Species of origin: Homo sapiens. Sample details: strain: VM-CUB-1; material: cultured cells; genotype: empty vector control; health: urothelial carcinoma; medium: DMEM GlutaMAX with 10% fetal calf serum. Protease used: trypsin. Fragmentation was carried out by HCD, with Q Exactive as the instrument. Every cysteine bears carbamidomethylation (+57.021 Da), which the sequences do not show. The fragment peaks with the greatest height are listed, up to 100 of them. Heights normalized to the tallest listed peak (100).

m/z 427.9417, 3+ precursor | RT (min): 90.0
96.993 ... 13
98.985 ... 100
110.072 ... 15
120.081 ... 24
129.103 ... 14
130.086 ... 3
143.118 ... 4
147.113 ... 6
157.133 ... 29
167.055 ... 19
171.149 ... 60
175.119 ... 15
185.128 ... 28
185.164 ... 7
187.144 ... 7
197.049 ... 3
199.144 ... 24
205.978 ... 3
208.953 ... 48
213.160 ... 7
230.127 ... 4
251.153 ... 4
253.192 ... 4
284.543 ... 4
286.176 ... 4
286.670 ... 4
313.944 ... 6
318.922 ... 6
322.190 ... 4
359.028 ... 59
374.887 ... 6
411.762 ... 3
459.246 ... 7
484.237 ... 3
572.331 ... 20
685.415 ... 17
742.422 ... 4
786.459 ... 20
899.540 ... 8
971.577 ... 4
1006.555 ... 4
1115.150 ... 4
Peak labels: [(175.119, "y1"), (322.190, "y2"), (459.246, "y3"), (230.127, "y3^2"), (572.331, "y4"), (286.670, "y4^2"), (685.415, "y5"), (786.459, "y6"), (899.540, "y7"), (199.144, "b2"), (171.149, "a2"), (286.176, "int(ALT)"), (110.072, "imm. H"), (120.081, "imm. F")]
Suggested sequence: VVLALTLLHFR 0.99
Modifications: none; Formula: C62H104N16O13; Intensity explained: 36%; Backbone bonds with an ion: 8 of 10; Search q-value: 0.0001; From protein: Cytochrome P450 4F11 (CYP4F11, Q9HBI6); Position in protein: 480-490